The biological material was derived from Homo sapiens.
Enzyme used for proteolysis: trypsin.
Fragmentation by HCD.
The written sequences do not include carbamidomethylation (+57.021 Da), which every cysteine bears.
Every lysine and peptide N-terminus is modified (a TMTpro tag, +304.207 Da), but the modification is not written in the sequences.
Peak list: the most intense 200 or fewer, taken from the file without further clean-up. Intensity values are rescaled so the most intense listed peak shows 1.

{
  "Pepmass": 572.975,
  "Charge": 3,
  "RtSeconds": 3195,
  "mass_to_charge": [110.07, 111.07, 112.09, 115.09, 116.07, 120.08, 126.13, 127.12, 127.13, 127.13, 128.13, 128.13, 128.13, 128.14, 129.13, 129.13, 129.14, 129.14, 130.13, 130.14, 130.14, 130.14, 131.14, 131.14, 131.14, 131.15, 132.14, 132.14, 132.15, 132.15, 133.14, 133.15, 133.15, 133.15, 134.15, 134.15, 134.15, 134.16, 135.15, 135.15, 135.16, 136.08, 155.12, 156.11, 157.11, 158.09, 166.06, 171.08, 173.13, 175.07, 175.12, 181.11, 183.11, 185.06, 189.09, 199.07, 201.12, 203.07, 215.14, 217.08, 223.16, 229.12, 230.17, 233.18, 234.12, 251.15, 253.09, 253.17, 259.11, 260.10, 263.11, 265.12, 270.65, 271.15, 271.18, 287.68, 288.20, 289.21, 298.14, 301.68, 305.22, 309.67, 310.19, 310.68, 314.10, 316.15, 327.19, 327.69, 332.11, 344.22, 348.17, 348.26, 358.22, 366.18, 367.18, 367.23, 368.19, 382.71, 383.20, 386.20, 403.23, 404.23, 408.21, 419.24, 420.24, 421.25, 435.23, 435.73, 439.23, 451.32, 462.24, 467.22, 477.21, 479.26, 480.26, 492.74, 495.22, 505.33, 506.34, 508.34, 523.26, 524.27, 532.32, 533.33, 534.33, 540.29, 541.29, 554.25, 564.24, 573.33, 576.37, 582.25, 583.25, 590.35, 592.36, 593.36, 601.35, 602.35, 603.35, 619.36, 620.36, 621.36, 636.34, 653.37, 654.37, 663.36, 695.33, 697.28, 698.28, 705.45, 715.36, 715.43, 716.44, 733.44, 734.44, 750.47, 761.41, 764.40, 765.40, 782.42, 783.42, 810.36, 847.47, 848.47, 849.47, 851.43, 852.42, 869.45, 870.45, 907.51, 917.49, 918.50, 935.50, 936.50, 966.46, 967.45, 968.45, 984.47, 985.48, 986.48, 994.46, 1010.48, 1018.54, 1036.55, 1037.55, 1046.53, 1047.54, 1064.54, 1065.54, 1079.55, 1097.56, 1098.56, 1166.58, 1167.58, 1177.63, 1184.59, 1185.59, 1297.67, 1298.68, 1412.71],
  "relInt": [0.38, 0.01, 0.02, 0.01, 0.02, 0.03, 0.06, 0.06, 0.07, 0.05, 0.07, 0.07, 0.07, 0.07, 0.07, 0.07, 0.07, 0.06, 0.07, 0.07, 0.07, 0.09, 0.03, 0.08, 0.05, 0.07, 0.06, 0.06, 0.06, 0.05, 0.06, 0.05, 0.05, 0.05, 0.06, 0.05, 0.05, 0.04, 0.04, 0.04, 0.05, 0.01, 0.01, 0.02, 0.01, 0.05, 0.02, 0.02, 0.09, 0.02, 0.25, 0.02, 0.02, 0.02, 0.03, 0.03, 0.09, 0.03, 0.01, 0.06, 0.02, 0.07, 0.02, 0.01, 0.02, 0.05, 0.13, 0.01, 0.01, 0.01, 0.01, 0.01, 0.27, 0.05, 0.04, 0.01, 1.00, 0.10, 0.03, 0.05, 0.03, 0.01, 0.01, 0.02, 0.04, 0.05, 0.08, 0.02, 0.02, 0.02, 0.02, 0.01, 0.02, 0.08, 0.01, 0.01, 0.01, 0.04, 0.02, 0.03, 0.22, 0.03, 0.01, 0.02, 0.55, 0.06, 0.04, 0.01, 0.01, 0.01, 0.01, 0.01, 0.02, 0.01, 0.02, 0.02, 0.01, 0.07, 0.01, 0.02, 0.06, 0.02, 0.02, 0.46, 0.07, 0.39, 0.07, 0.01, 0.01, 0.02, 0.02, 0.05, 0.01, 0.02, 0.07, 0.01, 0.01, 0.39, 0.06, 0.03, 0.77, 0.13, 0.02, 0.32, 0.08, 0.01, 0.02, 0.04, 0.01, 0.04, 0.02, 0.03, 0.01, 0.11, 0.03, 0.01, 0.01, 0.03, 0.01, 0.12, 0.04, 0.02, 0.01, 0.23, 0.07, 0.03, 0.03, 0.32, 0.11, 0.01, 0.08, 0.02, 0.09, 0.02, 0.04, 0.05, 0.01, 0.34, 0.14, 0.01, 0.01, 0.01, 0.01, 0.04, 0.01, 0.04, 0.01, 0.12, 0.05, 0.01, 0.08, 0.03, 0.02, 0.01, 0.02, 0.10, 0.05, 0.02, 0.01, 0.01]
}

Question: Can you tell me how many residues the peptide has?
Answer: 12 residues.

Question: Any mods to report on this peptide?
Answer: Negative.

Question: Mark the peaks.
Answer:
110.07: imm(H)
111.07: imm(H) M+1
112.09: imm(R-NH3)
126.13: tag reporter
127.12: tag reporter
127.13: tag reporter
127.13: tag reporter
128.13: tag reporter
128.13: tag reporter
128.13: tag reporter
128.14: tag reporter
129.13: tag reporter
129.13: tag reporter
129.14: tag reporter
129.14: tag reporter
130.13: tag reporter
130.14: tag reporter
130.14: tag reporter
130.14: tag reporter
131.14: tag reporter
131.14: tag reporter
131.14: tag reporter
131.15: tag reporter
132.14: tag reporter
132.14: tag reporter
132.15: tag reporter
132.15: tag reporter
133.14: tag reporter
133.15: tag reporter
133.15: tag reporter
133.15: tag reporter
134.15: tag reporter
134.15: tag reporter
134.15: tag reporter
134.16: tag reporter
135.15: tag reporter
135.15: tag reporter
135.16: tag reporter
157.11: y1-H2O
158.09: y1-NH3
173.13: internal IS-CO
175.07: internal DS-CO
175.12: y1
183.11: internal IS-H2O
185.06: internal DS-H2O
189.09: internal SE-CO
199.07: internal SE-H2O
201.12: internal IS
203.07: internal DS
217.08: internal SE
223.16: internal LH-CO
229.12: internal LD
251.15: internal LH
253.09: internal HD
270.65: y4++
271.15: y4++ M+1
271.18: y2-NH3
288.20: y2
289.21: y2 M+1
298.14: internal SLD-H2O
305.22: tag ion
314.10: internal DSE-H2O
316.15: internal SLD
327.19: y5++
327.69: y5++ M+1
332.11: internal DSE
366.18: internal LHD
367.18: internal LHD M+1
382.71: y6-H2O++
383.20: y6-H2O++ M+1
386.20: y3-NH3
403.23: y3
404.23: y3 M+1
420.24: b1
421.25: b1 M+1
435.23: y7++
435.73: y7++ M+1
467.22: internal SELH
479.26: internal LHDL
492.74: y8++
495.22: internal ELHD
505.33: a2
506.34: a2 M+1
523.26: y4-NH3
524.27: y4-NH3 M+1
533.33: b2
534.33: b2 M+1
540.29: y4
541.29: y4 M+1
592.36: a3
593.36: a3 M+1
602.35: b3-H2O
603.35: b3-H2O M+1
620.36: b3
621.36: b3 M+1
636.34: y5-NH3
653.37: y5
654.37: y5 M+1
705.45: a4
715.36: b10++
715.43: b4-H2O
716.44: b4-H2O M+1
733.44: b4
734.44: b4 M+1
764.40: y6-H2O
765.40: y6-H2O M+1
782.42: y6
783.42: y6 M+1
848.47: b5
849.47: b5 M+1
851.43: y7-H2O
852.42: y7-NH3
869.45: y7
870.45: y7 M+1
907.51: a6
917.49: b6-H2O
918.50: b6-H2O M+1
935.50: b6
936.50: b6 M+1
966.46: y8-H2O
967.45: y8-NH3
968.45: y8-NH3 M+1
984.47: y8
985.48: y8 M+1
986.48: y8 M+2
1036.55: a7
1037.55: a7 M+1
1046.53: b7-H2O
1047.54: b7-H2O M+1
1064.54: b7
1065.54: b7 M+1
1079.55: y9-H2O
1097.56: y9
1098.56: y9 M+1
1166.58: y10-H2O
1167.58: y10-H2O M+1
1177.63: b8
1184.59: y10
1185.59: y10 M+1
1297.67: y11
1298.68: y11 M+1

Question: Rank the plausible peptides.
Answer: DISLDSELHDLR
Posterior probability: 99%

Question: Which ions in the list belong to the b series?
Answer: b1, b2, b3, b4, b5, b6, b7, b8 and b10.

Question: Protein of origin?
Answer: Thyroid receptor-interacting protein 11 (TRIP11, Q15643), residues 462 to 473.

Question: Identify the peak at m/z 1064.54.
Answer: m/z 1064.54, ion b7, the first 7 residues (DISLDSE), charge 1+.

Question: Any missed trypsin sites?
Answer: The peptide contains none.